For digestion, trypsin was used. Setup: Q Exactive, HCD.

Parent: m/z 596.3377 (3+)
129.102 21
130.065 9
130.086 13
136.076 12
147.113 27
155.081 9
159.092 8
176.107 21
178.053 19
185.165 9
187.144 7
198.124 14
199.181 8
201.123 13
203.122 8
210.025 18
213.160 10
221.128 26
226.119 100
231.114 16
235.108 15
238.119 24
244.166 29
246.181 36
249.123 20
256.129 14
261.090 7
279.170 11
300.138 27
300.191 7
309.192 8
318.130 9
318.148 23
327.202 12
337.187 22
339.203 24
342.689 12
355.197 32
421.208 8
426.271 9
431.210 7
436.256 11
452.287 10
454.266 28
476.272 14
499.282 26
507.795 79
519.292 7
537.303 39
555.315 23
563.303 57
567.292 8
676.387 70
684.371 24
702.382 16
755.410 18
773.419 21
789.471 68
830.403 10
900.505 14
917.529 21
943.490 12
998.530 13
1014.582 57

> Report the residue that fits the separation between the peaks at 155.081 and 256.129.
The observed gap, 101.048, agrees with the residue mass of threonine (T), 101.048.

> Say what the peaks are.
y1-H2O 129.10 | y1-NH3 130.09 | y1 147.11 | b2 155.08 | int(PQ-CO) 198.12 | int(TV) 201.12 | int(TF-CO) 221.13 | int(PQ) 226.12 | int(TF-H2O) 231.11 | b3-H2O 238.12 | y2 246.18 | int(TF) 249.12 | b3 256.13 | int(TVV) 300.19 | int(STE) 318.13 | a4 327.20 | b4-H2O 337.19 | int(PQI) 339.20 | b4 355.20 | a5 426.27 | int(LSTE) 431.21 | b5-H2O 436.26 | int(PQIL) 452.29 | b5 454.27 | y4 476.27 | y9-NH3++ 499.28 | y9++ 507.80 | b6-H2O 537.30 | b6 555.32 | y5 563.30 | y6 676.39 | b7-H2O 684.37 | b7 702.38 | b8-H2O 755.41 | b8 773.42 | y7 789.47 | y8-NH3 900.51 | y8 917.53 | b10 998.53 | y9 1014.58

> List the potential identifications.
PGTVVTFAPQILSTEVK
Estimated confidence: 99%

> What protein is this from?
Elongation factor 1-alpha (PLOB_00001276, A0ABN8Q5G7), residues 274 to 290.

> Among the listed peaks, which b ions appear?
b2, b3, b4, b5, b6, b7, b8 and b10.

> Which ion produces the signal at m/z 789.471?
m/z 789.471 is labelled y7, which refers to the last 7 residues (ILSTEVK), charge 1+.